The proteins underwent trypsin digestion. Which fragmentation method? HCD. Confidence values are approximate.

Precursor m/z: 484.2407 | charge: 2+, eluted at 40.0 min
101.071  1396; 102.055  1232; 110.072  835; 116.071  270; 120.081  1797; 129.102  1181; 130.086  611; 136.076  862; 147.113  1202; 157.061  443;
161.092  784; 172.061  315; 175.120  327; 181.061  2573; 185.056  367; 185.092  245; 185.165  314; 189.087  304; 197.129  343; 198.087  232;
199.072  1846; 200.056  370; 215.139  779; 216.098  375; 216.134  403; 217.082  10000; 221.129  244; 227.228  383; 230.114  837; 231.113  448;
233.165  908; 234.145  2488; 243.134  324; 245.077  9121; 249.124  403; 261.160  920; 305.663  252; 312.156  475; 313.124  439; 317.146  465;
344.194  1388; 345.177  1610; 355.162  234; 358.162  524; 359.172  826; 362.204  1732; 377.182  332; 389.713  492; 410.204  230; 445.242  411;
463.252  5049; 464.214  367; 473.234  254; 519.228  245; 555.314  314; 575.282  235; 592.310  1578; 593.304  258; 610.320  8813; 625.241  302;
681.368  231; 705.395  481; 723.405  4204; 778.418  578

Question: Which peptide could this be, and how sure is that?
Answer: DEIFTQSK
Est. probability: 0.99

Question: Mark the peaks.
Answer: 101.07: Q immonium; 102.06: E immonium; 120.08: F immonium; 129.10: y1-H2O; 130.09: y1-NH3; 147.11: y1; 198.09: int(QS-H2O); 215.14: int(EI-CO); 216.10: int(QS); 216.13: y2-H2O; 217.08: a2; 221.13: int(FT-CO); 230.11: int(TQ); 231.11: int(FT-H2O); 233.17: int(IF-CO); 234.15: y2; 243.13: int(EI); 245.08: b2; 249.12: int(FT); 261.16: int(IF); 305.66: y5 2+; 317.15: int(TQS); 344.19: y3-H2O; 345.18: y3-NH3; 358.16: b3; 359.17: int(FTQ-H2O); 362.20: y3; 377.18: int(FTQ); 445.24: y4-H2O; 463.25: y4; 464.21: int(FTQS); 592.31: y5-H2O; 610.32: y5; 705.40: y6-H2O; 723.41: y6

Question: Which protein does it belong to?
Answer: Myosin-10 isoform X1 (myh10, A0A8M3BA62), residues 1710 to 1717.

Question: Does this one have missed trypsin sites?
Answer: Count: 0.

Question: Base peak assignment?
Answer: m/z 217.082, ion a2, the first 2 residues (DE), charge 1+, minus CO.

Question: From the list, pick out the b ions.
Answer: b2 and b3.